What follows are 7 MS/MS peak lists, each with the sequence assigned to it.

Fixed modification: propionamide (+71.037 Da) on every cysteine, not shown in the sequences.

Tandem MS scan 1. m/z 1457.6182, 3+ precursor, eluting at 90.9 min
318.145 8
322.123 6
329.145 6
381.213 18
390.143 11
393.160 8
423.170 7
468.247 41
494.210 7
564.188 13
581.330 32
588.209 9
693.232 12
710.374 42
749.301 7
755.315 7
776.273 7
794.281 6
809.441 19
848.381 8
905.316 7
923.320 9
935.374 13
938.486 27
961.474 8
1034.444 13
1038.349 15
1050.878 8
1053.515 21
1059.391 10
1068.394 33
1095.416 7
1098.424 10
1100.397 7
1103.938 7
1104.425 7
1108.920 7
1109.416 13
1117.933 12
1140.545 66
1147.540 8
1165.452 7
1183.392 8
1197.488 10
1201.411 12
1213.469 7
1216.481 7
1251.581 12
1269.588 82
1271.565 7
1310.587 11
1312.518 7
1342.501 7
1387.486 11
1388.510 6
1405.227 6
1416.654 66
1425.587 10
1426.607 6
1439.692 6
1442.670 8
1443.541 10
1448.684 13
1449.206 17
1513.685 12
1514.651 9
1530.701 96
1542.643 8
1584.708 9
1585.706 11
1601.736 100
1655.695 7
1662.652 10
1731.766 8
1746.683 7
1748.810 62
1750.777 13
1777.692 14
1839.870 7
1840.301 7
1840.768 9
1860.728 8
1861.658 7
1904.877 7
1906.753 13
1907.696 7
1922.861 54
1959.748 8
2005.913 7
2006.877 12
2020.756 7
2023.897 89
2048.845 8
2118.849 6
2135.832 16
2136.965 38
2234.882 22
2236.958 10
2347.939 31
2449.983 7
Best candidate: TCNCETEDYGEKFDENDVITCFANFESDEVELSYAK (almost certain, 99%)
Bond coverage: 28 of 35 | Source protein: Heterogeneous nuclear ribonucleoprotein U (HNRNPU, Q00839) | Protein positions: 388-423 | Organism: Homo sapiens
Peak annotations:
- 322.12: internal CF
- 329.15: internal NDV
- 381.21: y3
- 390.14: b3
- 393.16: internal CFA
- 423.17: internal TCF
- 468.25: y4
- 494.21: internal TCFA
- 564.19: b4
- 581.33: y5
- 693.23: b5
- 710.37: y6
- 776.27: b6-18
- 794.28: b6
- 809.44: y7
- 905.32: b7-18
- 923.32: b7
- 938.49: y8
- 1038.35: b8
- 1053.52: y9
- 1059.39: b17-18^2
- 1068.39: b17^2
- 1108.92: b18-18^2
- 1109.42: b18-17^2
- 1117.93: b18^2
- 1140.55: y10
- 1165.45: b19-18^2
- 1183.39: b9-18
- 1201.41: b9
- 1216.48: b20-17^2
- 1251.58: y11-18
- 1269.59: y11
- 1387.49: b11
- 1416.65: y12
- 1513.69: y13-17
- 1530.70: y13
- 1542.64: b25-18^2
- 1584.71: y14-17
- 1585.71: y27^2
- 1601.74: y14
- 1662.65: b13
- 1731.77: y15-17
- 1748.81: y15
- 1777.69: b14
- 1922.86: y16
- 2005.91: y17-18
- 2006.88: y17-17
- 2020.76: b16
- 2023.90: y17
- 2136.97: y18
- 2234.88: b18
- 2347.94: b19

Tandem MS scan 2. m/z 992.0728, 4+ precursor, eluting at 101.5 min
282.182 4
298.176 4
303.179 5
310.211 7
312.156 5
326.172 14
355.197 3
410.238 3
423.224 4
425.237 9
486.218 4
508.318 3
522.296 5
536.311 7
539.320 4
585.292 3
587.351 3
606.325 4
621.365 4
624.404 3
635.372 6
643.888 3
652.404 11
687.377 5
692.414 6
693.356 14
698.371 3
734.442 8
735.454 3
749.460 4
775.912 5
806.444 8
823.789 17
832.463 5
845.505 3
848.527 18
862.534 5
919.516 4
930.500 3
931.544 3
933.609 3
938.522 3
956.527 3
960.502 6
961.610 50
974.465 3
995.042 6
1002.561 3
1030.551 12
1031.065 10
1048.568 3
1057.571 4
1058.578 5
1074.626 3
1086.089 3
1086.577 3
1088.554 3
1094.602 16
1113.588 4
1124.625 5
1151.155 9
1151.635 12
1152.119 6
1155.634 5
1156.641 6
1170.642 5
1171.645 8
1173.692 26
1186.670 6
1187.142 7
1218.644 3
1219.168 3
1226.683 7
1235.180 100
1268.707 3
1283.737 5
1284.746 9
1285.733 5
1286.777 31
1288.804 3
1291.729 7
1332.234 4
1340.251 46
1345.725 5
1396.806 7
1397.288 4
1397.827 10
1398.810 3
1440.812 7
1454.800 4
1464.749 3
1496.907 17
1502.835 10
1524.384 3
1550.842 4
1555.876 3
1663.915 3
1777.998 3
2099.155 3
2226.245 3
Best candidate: KVPDVLPVLPDLPLPAIQANYRPLPSLELISSFQPK (almost certain, 99%)
Bond coverage: 21 of 35 | Source protein: Elongin-A (ELOA, Q14241) | Protein positions: 475-510 | Organism: Homo sapiens
Peak annotations:
- 282.18: internal LPA
- 298.18: internal LPS
- 310.21: internal VLP
- 312.16: internal VPD
- 326.17: internal LPD
- 355.20: y3-17
- 410.24: internal PAIQ
- 423.22: b4-17
- 425.24: internal PDVL
- 522.30: b5-17
- 536.31: internal PDLPL
- 539.32: b5
- 587.35: b11^2
- 606.33: y5
- 621.37: internal PDVLPV
- 635.37: b6-17
- 643.89: b12^2
- 652.40: b6
- 687.38: y18^3
- 692.41: b13^2
- 693.36: y6
- 749.46: b7
- 806.44: y7
- 823.79: y22^3
- 848.53: b8
- 919.52: y8
- 931.54: y25^3
- 933.61: a9
- 961.61: b9
- 995.04: y17^2
- 1030.55: y18^2
- 1048.57: y9
- 1086.09: y19-17^2
- 1094.60: y19^2
- 1151.16: y20^2
- 1156.64: b11-17
- 1173.69: b11
- 1186.67: y21^2
- 1226.68: y22-17^2
- 1235.18: y22^2
- 1286.78: b12
- 1291.73: y23^2
- 1340.25: y24^2
- 1345.73: y12
- 1396.81: y25^2
- 1440.81: y13-18
- 1496.91: b14
- 1502.84: y27^2
- 1550.84: y28-17^2
- 1555.88: y14

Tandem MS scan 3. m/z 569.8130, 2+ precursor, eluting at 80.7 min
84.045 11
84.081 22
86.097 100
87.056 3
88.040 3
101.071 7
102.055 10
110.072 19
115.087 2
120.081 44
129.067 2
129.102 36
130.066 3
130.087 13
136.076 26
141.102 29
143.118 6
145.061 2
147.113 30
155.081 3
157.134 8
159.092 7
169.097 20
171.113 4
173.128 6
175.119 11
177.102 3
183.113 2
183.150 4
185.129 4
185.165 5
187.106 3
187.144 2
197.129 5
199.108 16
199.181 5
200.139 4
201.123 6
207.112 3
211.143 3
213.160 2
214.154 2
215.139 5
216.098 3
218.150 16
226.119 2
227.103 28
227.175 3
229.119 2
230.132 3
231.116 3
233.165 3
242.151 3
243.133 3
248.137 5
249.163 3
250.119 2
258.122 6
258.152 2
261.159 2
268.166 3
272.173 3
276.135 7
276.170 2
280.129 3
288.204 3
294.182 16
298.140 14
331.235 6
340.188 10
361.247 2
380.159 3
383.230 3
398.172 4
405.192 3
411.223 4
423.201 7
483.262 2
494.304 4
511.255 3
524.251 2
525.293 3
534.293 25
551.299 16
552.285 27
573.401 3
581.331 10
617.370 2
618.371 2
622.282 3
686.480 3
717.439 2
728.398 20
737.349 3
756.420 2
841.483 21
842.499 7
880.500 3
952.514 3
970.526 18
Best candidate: APELFSYIAK (almost certain, 99%)
Bond coverage: 8 of 9 | Source protein: 5'-3' exoribonuclease 1 (XRN1, Q8IZH2) | Protein positions: 994-1003 | Organism: Homo sapiens
Peak annotations:
- 84.05: immonium E-18
- 84.08: immonium K-17
- 86.10: immonium L/I
- 102.06: immonium E
- 120.08: immonium F
- 129.10: y1-18
- 130.09: y1-17
- 136.08: immonium Y
- 141.10: a2
- 147.11: y1
- 157.13: internal IA-28
- 169.10: b2
- 185.13: internal IA
- 199.11: internal PE-28
- 200.14: y2-18
- 201.12: y2-17
- 215.14: internal EL-28
- 218.15: y2
- 227.10: internal PE
- 233.17: internal LF-28
- 243.13: internal EL
- 261.16: internal LF
- 280.13: b3-18
- 298.14: b3
- 331.24: y3
- 340.19: internal PEL
- 380.16: internal FSY-18
- 383.23: a4
- 398.17: internal FSY
- 411.22: b4
- 511.26: internal LFSY
- 525.29: y9-18^2
- 534.29: y9^2
- 581.33: y5
- 728.40: y6
- 737.35: internal PELFSY
- 841.48: y7
- 952.51: y8-18
- 970.53: y8

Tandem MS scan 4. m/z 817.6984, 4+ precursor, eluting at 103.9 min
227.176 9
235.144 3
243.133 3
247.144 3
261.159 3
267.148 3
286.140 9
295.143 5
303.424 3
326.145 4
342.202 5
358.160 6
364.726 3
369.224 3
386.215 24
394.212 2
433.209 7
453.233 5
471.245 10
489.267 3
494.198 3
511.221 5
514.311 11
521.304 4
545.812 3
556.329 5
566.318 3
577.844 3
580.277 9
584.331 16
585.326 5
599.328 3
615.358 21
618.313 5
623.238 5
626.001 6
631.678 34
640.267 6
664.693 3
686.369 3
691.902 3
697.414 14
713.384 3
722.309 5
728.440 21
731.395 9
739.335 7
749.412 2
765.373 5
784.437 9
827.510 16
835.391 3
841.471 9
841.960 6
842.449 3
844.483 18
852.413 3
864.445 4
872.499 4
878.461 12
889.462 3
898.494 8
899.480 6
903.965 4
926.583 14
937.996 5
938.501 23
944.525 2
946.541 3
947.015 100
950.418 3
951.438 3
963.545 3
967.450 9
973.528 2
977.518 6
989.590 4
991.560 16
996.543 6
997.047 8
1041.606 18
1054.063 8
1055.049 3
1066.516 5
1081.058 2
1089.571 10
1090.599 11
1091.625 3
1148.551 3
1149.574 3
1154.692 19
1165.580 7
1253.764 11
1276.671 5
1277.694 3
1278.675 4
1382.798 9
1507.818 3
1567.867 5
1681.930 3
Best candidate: LLEDLIFFVADVPNNGQEVLDVVITKPNR (almost certain, 99%)
Bond coverage: 23 of 28 | Source protein: Inositol 1,4,5-trisphosphate-gated calcium channel ITPR2 (ITPR2, Q14571) | Protein positions: 475-503 | Organism: Homo sapiens
Peak annotations:
- 227.18: b2
- 243.13: internal LE
- 247.14: internal FV
- 261.16: internal IF
- 267.15: internal FF-28
- 286.14: internal VAD
- 295.14: internal FF
- 326.15: internal PNN
- 342.20: internal DLI
- 358.16: internal LED
- 364.73: y6^2
- 386.22: y3
- 394.21: internal FFV
- 433.21: internal FVAD
- 453.23: b4-18
- 471.25: b4
- 514.31: y4
- 521.30: y9^2
- 566.32: b5-18
- 577.84: y10^2
- 584.33: b5
- 599.33: y16^3
- 615.36: y5
- 631.68: y17^3
- 640.27: internal PNNGQE
- 664.69: y18^3
- 691.90: y12^2
- 697.41: b6
- 728.44: y6
- 784.44: y14^2
- 827.51: y7
- 841.47: y15^2
- 844.48: b7
- 898.49: y16^2
- 926.58: y8
- 938.00: y17-18^2
- 938.50: y17-17^2
- 947.02: y17^2
- 973.53: b8-18
- 991.56: b8
- 996.54: y18^2
- 997.05: y18^2 iso1
- 1041.61: y9
- 1054.06: y19^2
- 1081.06: y20-17^2
- 1089.57: y20^2
- 1154.69: y10
- 1253.76: y11
- 1276.67: b11
- 1382.80: y12
- 1567.87: y14
- 1681.93: y15

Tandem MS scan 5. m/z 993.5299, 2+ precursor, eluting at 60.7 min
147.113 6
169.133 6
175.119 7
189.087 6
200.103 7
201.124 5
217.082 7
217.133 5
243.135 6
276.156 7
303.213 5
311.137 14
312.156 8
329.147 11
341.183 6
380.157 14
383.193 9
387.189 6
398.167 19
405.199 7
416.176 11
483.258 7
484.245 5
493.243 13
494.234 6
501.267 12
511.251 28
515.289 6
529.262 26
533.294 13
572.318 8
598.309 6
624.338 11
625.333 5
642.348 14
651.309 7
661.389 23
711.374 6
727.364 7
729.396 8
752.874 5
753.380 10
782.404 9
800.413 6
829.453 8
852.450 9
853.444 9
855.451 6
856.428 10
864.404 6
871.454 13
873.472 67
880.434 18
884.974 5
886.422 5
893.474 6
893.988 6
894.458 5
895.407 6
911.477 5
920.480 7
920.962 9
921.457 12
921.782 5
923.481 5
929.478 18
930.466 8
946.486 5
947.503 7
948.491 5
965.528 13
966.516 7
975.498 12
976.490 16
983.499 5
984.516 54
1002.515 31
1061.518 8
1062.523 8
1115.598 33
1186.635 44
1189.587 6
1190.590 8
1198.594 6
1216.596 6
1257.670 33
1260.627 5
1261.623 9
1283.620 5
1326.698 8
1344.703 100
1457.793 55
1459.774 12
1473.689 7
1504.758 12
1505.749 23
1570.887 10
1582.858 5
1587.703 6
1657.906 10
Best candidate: EAQSLISAAIEPDKKEEK (almost certain, 99%)
Bond coverage: 14 of 17 | Source protein: Serine/arginine-rich splicing factor 11 (SRSF11, Q05519) | Protein positions: 228-245 | Organism: Homo sapiens
Peak annotations:
- 147.11: y1
- 200.10: internal AQ
- 201.12: internal SL
- 243.14: internal IE
- 276.16: y2
- 311.14: b3-18
- 329.15: b3
- 341.18: internal PDK
- 387.19: y3-18
- 398.17: b4-18
- 405.20: y3
- 416.18: b4
- 501.27: a5
- 511.25: b5-18
- 515.29: y4-18
- 529.26: b5
- 533.29: y4
- 624.34: b6-18
- 642.35: b6
- 661.39: y5
- 711.37: b7-18
- 727.36: internal PDKKEE
- 729.40: y13^2
- 782.40: b8-18
- 800.41: b8
- 829.45: y15^2
- 853.44: b9-18
- 855.45: y7-18
- 871.45: b9
- 873.47: y7
- 884.97: y16-17^2
- 911.48: b17-18^2
- 920.48: b17^2
- 984.52: precursor-18^2
- 1002.52: y8
- 1115.60: y9
- 1186.64: y10
- 1257.67: y11
- 1326.70: y12-18
- 1344.70: y12
- 1457.79: y13
- 1570.89: y14
- 1657.91: y15

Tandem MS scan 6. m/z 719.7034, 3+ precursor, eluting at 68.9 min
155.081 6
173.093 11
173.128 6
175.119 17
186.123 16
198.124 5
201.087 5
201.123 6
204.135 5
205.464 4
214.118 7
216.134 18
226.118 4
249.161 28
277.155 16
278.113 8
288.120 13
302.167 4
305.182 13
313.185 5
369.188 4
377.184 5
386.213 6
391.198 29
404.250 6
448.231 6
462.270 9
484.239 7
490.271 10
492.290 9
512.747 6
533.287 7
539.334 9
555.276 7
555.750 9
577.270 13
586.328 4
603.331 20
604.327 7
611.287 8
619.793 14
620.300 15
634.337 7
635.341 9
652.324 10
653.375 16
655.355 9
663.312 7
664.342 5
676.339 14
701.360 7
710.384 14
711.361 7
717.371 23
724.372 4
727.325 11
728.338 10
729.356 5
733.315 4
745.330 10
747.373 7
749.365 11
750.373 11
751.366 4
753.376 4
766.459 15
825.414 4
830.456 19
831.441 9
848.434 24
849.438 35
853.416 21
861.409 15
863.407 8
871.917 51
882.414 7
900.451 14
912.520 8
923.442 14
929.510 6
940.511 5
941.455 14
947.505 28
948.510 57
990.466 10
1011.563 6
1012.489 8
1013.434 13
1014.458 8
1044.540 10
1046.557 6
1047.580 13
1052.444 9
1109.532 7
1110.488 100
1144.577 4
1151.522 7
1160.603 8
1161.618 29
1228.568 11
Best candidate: EAGTKEEPVTADVINPM[Oxidation]ALR (highly likely, 90%)
Bond coverage: 9 of 19 | Source protein: U4/U6.U5 tri-snRNP-associated protein 1 (SART1, O43290) | Protein positions: 143-162 | Organism: Homo sapiens
Peak annotations:
- 173.09: a2
- 175.12: y1
- 201.09: b2
- 302.17: y5^2
- 512.75: b10-18^2
- 539.33: y5-64
- 603.33: y5
- 653.38: y6-64
- 717.37: y6
- 727.33: b7-18
- 745.33: b7
- 766.46: y7-64
- 830.46: y7
- 923.44: b9-18
- 929.51: y8
- 941.46: b9
- 1044.54: y9
- 1228.57: b12

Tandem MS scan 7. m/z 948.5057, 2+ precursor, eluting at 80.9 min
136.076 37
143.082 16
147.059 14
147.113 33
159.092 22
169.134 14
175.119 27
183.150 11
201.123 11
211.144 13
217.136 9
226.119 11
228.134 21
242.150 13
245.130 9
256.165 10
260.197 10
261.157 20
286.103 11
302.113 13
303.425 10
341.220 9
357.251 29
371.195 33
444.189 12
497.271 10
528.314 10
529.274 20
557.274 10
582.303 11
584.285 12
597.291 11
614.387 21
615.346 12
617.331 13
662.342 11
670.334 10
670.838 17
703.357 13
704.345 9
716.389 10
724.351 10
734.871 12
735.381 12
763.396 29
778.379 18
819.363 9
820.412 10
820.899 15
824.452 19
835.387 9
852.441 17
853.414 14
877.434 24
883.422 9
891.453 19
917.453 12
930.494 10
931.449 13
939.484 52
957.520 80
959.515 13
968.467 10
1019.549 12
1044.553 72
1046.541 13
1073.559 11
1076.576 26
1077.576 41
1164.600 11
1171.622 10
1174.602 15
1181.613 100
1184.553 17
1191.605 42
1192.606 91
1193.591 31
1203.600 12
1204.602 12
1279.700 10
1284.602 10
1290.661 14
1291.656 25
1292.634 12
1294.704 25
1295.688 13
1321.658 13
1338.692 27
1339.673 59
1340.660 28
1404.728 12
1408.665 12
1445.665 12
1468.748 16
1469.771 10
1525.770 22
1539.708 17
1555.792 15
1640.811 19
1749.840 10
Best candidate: LNLSCIHSPVVNELMR (highly likely, 90%)
Bond coverage: 9 of 15 | Source protein: Nucleolar protein 58 (NOP58, Q9Y2X3) | Protein positions: 102-117 | Organism: Homo sapiens
Peak annotations:
- 175.12: y1
- 228.13: b2
- 341.22: b3
- 582.30: y10-18^2
- 584.29: b5-18
- 662.34: y5
- 734.87: y12^2
- 778.38: y13^2
- 824.45: a7
- 852.44: b7
- 939.48: b8
- 957.52: y8
- 1044.55: y9
- 1164.60: y10-17
- 1181.61: y10
- 1294.70: y11
- 1468.75: y12
- 1555.79: y13

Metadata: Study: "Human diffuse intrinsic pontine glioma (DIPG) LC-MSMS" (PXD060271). Taxonomy: Homo sapiens. Enzyme used for proteolysis: trypsin. These are HCD spectra acquired on Q Exactive HF.